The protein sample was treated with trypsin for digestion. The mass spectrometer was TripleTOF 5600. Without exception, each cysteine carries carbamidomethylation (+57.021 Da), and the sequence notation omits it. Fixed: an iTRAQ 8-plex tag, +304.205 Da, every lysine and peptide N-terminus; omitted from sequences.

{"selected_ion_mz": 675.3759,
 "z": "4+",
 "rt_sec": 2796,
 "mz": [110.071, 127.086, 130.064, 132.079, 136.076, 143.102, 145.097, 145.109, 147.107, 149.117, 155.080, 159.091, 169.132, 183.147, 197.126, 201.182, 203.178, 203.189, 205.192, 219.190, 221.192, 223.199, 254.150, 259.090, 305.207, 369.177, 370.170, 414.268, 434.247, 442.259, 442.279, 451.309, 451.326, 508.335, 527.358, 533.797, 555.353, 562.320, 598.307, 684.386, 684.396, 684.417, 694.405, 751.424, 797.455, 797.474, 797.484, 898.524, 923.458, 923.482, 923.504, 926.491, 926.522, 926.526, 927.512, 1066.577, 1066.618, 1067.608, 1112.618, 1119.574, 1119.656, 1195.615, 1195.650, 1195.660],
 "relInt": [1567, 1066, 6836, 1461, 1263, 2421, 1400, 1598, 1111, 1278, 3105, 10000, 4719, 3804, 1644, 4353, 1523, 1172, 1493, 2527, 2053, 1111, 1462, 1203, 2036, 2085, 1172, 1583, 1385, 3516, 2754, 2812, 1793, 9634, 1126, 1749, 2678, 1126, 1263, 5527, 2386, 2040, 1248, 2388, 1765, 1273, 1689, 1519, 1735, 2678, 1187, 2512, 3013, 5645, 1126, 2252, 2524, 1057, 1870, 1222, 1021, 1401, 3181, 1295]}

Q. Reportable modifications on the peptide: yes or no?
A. No modifications to list.

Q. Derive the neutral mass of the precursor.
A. It comes to 2697.474 Da, via (m/z − 1.00728) × 4.

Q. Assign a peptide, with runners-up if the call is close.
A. HLELEWTVGPIPVGDGWGK, 99%

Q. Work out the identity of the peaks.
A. 451.33 [y1], 508.34 [y2], 923.48 [y6], 442.28 [b1], 555.35 [b2], 684.40 [b3], 797.48 [b4], 926.53 [b5], 1112.62 [b6], 1195.65 [b7-H2O], 527.36 [a2], 254.15 [int VGP], 369.18 [int PVGD], 110.07 [imm. H], 159.09 [imm. W]

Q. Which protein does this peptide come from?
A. Lysosomal alpha-mannosidase (MAN2B1, O46432), residues 707 to 725.

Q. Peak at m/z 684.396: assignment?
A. m/z 684.396: b3, the first 3 residues (HLE), charge 1+.

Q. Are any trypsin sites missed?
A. None.

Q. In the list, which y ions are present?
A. y1, y2 and y6.